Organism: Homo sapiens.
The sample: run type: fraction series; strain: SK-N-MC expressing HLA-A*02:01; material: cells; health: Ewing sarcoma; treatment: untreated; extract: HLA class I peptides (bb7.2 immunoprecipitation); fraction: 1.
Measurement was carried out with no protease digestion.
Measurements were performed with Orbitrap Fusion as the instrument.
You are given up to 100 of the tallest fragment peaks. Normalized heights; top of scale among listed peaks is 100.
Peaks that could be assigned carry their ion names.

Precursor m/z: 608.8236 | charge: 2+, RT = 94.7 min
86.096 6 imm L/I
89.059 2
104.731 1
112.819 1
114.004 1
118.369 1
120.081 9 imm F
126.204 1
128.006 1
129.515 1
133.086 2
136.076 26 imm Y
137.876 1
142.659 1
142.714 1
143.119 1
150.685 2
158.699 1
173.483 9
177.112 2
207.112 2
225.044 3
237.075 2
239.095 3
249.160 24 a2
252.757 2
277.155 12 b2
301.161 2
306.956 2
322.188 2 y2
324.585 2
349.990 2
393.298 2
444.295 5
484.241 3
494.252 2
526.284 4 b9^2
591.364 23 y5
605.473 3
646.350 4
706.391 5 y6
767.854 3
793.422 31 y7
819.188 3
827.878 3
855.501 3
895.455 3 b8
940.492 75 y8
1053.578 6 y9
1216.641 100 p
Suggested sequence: YLFSDGLVRF
Posterior probability: 99%
PTMs: none
Formula: C59H85N13O15
Calculated mass: 1215.6288 Da
Precursor mass error: +3.2 ppm
Intensity explained: 80%
Cleavages seen: 7 of 9
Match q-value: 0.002
From protein: Tubulin monoglutamylase TTLL4 (TTLL4, Q14679)
Protein positions: 780-789
Protein's organism: Homo sapiens
Neutral mass: 1215.633 Da
Residues the ladder does not order: G6-V8